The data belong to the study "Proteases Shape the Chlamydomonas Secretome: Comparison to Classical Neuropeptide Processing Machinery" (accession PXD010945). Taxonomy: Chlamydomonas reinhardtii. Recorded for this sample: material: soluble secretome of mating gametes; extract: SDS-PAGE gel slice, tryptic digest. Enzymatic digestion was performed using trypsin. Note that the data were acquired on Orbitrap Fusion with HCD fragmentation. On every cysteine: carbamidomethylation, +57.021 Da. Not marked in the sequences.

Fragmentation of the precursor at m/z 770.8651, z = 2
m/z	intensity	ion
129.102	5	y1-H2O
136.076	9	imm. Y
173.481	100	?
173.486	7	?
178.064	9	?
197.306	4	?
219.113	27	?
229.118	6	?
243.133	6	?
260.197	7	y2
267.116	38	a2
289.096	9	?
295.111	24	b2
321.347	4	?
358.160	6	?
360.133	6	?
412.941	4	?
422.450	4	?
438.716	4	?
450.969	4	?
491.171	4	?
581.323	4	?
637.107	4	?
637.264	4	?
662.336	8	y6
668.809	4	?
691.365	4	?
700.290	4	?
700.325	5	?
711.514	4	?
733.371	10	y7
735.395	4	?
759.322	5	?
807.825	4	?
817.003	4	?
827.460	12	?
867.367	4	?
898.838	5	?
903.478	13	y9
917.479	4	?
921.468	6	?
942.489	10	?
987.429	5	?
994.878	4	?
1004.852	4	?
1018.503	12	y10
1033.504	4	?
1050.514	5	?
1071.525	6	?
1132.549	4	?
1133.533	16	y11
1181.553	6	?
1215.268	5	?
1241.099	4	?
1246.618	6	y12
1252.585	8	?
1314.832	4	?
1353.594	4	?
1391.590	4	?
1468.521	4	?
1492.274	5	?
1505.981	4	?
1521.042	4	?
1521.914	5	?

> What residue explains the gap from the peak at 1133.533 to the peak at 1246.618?
The match is leucine or isoleucine (L/I): gap 113.085, residue mass 113.084.

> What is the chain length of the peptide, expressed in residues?
Its length is 14 residues.

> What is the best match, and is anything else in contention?
- YMIDN[Deamidated]GLASEADIK - 99%